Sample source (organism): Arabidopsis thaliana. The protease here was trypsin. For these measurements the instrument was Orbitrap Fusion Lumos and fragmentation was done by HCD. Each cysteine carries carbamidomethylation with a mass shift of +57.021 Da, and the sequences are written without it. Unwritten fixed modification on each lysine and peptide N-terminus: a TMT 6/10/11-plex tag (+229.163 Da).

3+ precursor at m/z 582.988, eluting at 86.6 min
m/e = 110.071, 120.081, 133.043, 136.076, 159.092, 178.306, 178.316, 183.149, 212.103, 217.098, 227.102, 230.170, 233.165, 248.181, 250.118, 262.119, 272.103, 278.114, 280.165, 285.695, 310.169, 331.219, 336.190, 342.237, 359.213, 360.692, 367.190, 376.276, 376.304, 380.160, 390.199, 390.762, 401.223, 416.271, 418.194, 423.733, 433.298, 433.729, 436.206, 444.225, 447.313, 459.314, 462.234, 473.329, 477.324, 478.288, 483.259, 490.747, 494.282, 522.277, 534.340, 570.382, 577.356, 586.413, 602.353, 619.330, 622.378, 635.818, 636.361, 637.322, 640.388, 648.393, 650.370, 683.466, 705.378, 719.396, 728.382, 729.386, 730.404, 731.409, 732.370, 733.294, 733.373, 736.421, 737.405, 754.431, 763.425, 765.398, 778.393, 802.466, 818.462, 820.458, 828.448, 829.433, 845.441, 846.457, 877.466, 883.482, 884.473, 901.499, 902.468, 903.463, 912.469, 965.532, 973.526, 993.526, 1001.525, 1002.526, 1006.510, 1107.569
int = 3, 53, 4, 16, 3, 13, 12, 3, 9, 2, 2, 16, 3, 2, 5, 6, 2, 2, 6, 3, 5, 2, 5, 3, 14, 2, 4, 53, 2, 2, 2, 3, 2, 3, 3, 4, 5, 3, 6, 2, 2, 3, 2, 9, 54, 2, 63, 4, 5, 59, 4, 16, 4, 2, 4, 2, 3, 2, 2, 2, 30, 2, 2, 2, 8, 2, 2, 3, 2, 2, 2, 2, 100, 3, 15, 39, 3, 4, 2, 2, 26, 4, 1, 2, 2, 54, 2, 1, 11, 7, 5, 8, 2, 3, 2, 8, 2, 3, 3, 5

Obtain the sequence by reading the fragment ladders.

Neutral mass 1745.942 Da (precursor m/z 582.988, 3+).

Here is the y series, read from the C-terminus and starting from water plus a proton (19.018):
y1 376.276: +357.258 = K(+229.16)
y2 477.324: +101.048 = T
y3 640.388: +163.064 = Y
y4 754.431: +114.043 = N
y5 901.499: +147.068 = F
Between the last y ion and the whole peptide (MH+): 845.45 = a stretch that the mass alone does not identify

b ions: N-terminus first, starting mass one proton (1.007):
b1 359.213: +358.206 = E with the terminal +229.16
b2 522.277: +163.064 = Y
b3 619.330: +97.053 = P
b4 733.373: +114.043 = N
b5 846.457: +113.084 = L/I
b6 993.526: +147.069 = F
b7 1107.569: +114.043 = N
Delta mass, final b ion to full peptide (MH+ minus water): 621.37 = a stretch that the mass alone does not identify

The spectrum is assigned to EYPNLFNYTK, calculated mass 1745.939 Da. Telling L from I takes more than these masses.

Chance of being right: 0.99
Ion assignments: 120.081 [imm(F)], 136.076 [imm(Y)], 212.103 [int PN], 230.170 [cleaved tag], 250.118 [int NY-28], 262.119 [int FN], 278.114 [int NY], 331.219 [a1], 359.213 [b1], 376.276 [y1], 459.314 [y2-18], 477.324 [y2], 494.282 [a2], 522.277 [b2], 619.330 [b3], 622.378 [y3-18], 640.388 [y3], 705.378 [a4], 733.373 [b4], 736.421 [y4-18], 737.405 [y4-17], 754.431 [y4], 818.462 [a5], 828.448 [b5-18], 829.433 [b5-17], 846.457 [b5], 883.482 [y5-18], 884.473 [y5-17], 901.499 [y5], 965.532 [a6], 993.526 [b6], 1107.569 [b7]
Another precursor seems to contribute: VSWQDGVLGTNCPIPPK, 4+, precursor 582.32. Ions: 416.271 [b2], 473.329 [y2], 570.382 [y3], 602.353 [b3], 683.466 [y4], 845.441 [b5], 1001.525 [b7]